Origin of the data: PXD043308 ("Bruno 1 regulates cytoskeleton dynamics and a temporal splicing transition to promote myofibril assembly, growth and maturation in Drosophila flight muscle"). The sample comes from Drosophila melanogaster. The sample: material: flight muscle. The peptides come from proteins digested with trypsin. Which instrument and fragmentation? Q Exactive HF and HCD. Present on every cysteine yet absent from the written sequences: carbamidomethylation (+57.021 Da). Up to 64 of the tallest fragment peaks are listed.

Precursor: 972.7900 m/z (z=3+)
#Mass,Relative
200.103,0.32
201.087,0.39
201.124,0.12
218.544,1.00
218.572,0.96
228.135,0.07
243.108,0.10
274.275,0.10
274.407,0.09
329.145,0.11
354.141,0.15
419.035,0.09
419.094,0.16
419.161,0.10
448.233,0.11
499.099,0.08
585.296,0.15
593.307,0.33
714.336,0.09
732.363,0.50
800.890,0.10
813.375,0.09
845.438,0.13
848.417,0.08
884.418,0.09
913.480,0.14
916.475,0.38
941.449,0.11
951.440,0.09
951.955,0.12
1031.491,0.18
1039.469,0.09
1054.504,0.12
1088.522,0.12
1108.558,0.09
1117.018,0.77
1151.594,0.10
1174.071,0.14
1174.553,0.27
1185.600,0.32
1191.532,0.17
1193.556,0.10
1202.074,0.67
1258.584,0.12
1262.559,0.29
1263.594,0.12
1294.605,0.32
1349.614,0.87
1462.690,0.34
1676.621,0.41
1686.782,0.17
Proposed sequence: GAAEGQGLGNDFLSHISACDAIFHLCR - 0.99
Precursor error: +1.3 ppm; Backbone bonds with an ion: 16 of 26; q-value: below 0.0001
Fragment annotation: 200.103 = b3, 201.087 = AE internal, 201.124 = LS internal, 228.135 = GLG internal, 243.108 = GQG internal, 329.145 = b4, 448.233 = y3, 585.296 = y4, 732.363 = y5, 845.438 = y6, 916.475 = y7, 1031.491 = y8, 1088.522 = y18^2+, 1117.018 = y19^2+, 1191.532 = y9, 1193.556 = y21-17^2+, 1202.074 = y21^2+, 1262.559 = y10, 1294.605 = y23^2+, 1349.614 = y11, 1462.690 = y12, 1686.782 = y14